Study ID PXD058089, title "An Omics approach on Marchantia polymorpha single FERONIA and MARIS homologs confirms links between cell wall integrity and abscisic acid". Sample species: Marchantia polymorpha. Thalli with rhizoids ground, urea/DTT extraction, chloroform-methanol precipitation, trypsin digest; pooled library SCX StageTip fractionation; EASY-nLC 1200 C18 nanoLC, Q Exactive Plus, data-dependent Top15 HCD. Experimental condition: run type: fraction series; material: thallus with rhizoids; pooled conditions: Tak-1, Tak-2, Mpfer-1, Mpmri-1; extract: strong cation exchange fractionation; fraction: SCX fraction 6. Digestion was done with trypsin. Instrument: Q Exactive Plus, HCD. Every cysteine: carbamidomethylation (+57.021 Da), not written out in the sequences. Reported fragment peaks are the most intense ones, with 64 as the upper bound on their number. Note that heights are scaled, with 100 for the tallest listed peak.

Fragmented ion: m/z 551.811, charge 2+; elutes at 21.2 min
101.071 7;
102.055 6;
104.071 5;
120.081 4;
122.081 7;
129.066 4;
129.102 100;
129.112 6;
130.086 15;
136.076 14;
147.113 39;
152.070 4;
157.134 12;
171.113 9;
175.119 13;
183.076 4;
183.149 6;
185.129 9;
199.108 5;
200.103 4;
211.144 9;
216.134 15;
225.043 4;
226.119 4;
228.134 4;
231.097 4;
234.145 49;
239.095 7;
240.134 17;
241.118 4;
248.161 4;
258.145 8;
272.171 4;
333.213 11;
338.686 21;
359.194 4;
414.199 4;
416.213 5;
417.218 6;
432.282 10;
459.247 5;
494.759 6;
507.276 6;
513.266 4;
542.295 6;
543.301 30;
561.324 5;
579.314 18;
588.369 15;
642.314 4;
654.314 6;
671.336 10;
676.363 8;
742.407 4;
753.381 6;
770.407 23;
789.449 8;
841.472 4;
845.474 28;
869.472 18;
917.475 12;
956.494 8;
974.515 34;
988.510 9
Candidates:
  KEGNLEVVSK [0.99]
Molecular formula: C47H83N13O17 | Monoisotopic mass: 1101.6030 Da | Intensity explained: 61% | Cleavages seen: 7 of 9 | From protein: Uncharacterized protein (AXG93_1160s1010, A0A176VP44) | Location: 181-190 | Species: Marchantia polymorpha | Residues whose order the peaks leave open: G3-L5
What each peak is:
mz,ion
129.102,y1-H2O
234.145,y2
147.113,y1
974.515,y9
543.301,precursor-NH3^2+
845.474,y8
770.407,b7
869.472,b8
240.134,b2-H2O
130.086,y1-NH3
216.134,y2-H2O
333.213,y3
671.336,b6
432.282,y4
258.145,b2
542.295,b5
102.055,immonium E
753.381,b7-NH3
654.314,b6-NH3
561.324,y5
742.407,a7
841.472,a8
241.118,b2-NH3
228.134,internal-NL
414.199,internal-EGNL